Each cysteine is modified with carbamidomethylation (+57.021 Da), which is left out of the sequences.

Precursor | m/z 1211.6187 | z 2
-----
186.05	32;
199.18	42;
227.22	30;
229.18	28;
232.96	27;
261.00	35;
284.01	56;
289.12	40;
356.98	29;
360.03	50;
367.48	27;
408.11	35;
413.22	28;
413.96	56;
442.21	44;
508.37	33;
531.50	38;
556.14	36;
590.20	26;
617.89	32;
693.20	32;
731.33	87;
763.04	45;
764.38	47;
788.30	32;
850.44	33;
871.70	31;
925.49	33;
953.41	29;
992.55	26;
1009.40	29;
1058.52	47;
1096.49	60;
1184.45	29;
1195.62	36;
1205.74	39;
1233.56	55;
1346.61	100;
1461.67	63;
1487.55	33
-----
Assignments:
199.18 a2
227.22 b2
289.12 y2
731.33 y6
992.55 y8-NH3
1009.40 y8
1058.52 b9-H2O
1096.49 y9
1233.56 y10
1346.61 y11
1461.67 y12
Assignment: LIFPYVDLDLHSYDLSIENR [high]
Formula: C112H168N26O34; Monoisotopic mass: 2421.2216 Da; Precursor mass error: +0.5 ppm; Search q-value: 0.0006; Observed mass: 2421.223 Da; Residues whose order the peaks leave open: F3-L8, Y13-D14, L15-E18, N19-R20

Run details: Enzyme used for proteolysis: trypsin. Fragmentation = HCD. Fragment masses are of low resolution, good to about 0.5 m/z.